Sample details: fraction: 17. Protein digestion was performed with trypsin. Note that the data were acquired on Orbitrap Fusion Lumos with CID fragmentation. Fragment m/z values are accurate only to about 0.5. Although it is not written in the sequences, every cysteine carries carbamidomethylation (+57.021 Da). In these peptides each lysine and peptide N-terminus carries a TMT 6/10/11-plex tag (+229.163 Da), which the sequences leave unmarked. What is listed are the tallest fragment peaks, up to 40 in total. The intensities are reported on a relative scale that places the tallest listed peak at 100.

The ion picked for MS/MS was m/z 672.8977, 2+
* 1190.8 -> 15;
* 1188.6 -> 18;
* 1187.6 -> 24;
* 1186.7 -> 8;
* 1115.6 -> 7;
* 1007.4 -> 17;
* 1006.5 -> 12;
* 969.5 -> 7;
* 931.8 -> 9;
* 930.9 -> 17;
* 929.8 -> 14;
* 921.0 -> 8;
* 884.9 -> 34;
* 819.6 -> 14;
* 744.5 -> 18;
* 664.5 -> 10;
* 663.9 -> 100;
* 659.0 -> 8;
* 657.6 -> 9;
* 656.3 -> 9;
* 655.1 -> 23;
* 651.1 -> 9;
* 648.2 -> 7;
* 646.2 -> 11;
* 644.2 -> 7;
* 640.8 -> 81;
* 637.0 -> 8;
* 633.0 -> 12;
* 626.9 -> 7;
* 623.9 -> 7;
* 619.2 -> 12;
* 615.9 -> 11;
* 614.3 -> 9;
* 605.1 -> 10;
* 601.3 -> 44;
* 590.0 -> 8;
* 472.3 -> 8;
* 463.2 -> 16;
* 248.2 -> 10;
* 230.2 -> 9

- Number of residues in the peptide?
  The peptide has 8 residues.

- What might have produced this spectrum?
  NQEAPISK
Match confidence: 95%

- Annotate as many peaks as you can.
  463.2 → y2
472.3 → b2
601.3 → b3
644.2 → a4
663.9 → precursor-H2O(2+)
744.5 → y5
969.5 → b7